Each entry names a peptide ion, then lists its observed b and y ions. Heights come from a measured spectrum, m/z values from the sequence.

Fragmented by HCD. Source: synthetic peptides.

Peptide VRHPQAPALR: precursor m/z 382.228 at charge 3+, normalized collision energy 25
productMz:175.119 ab:110 ion:y1
productMz:197.121 ab:40 ion:b3(2+)
productMz:228.650 ab:230 ion:y4(2+)
productMz:256.177 ab:230 ion:b2
productMz:288.203 ab:20 ion:y2
productMz:309.677 ab:620 ion:b5(2+)
productMz:345.196 ab:300 ion:b6(2+)
productMz:359.240 ab:70 ion:y3
productMz:376.724 ab:1000 ion:y7(2+)
productMz:393.236 ab:820 ion:b3
productMz:393.722 ab:30 ion:b7(2+)
productMz:429.241 ab:40 ion:b8(2+)
productMz:456.293 ab:810 ion:y4
productMz:490.288 ab:20 ion:b4
productMz:523.304 ab:50 ion:y9(2+)
productMz:527.330 ab:660 ion:y5
productMz:618.347 ab:40 ion:b5
productMz:655.389 ab:200 ion:y6
productMz:689.384 ab:100 ion:b6
productMz:752.441 ab:20 ion:y7
productMz:857.474 ab:10 ion:b8

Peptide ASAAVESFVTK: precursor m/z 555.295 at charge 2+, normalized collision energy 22
productMz:147.113 ab:70 ion:y1
productMz:159.076 ab:240 ion:b2
productMz:230.114 ab:290 ion:b3
productMz:248.160 ab:130 ion:y2
productMz:301.151 ab:550 ion:b4
productMz:347.229 ab:50 ion:y3
productMz:400.219 ab:330 ion:b5
productMz:405.224 ab:120 ion:y7(2+)
productMz:440.742 ab:40 ion:y8(2+)
productMz:476.261 ab:300 ion:y9(2+)
productMz:494.297 ab:90 ion:y4
productMz:519.777 ab:110 ion:y10(2+)
productMz:529.262 ab:60 ion:b6
productMz:581.329 ab:260 ion:y5
productMz:616.294 ab:30 ion:b7
productMz:710.372 ab:1000 ion:y6
productMz:763.362 ab:20 ion:b8
productMz:809.440 ab:900 ion:y7
productMz:862.430 ab:40 ion:b9
productMz:880.477 ab:550 ion:y8
productMz:951.515 ab:380 ion:y9
productMz:963.478 ab:20 ion:b10
productMz:1038.547 ab:30 ion:y10

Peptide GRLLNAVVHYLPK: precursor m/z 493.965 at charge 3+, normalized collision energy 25
productMz:147.113 ab:156 ion:y1
productMz:214.130 ab:22 ion:b2
productMz:244.166 ab:355 ion:y2
productMz:277.674 ab:33 ion:b5(2+)
productMz:313.193 ab:167 ion:b6(2+)
productMz:329.190 ab:300 ion:y5(2+)
productMz:357.250 ab:78 ion:y3
productMz:362.727 ab:111 ion:b7(2+)
productMz:378.724 ab:289 ion:y6(2+)
productMz:412.261 ab:33 ion:b8(2+)
productMz:428.258 ab:78 ion:y7(2+)
productMz:440.298 ab:33 ion:b4
productMz:463.777 ab:44 ion:y8(2+)
productMz:480.791 ab:411 ion:b9(2+)
productMz:520.313 ab:233 ion:y4
productMz:520.798 ab:22 ion:y9(2+)
productMz:554.341 ab:133 ion:b5
productMz:562.322 ab:600 ion:b10(2+)
productMz:618.864 ab:1000 ion:b11(2+)
productMz:625.378 ab:844 ion:b6
productMz:633.882 ab:44 ion:y11(2+)
productMz:657.372 ab:489 ion:y5
productMz:667.391 ab:111 ion:b12(2+)
productMz:724.446 ab:478 ion:b7
productMz:756.440 ab:611 ion:y6
productMz:823.515 ab:256 ion:b8
productMz:855.509 ab:78 ion:y7
productMz:926.546 ab:22 ion:y8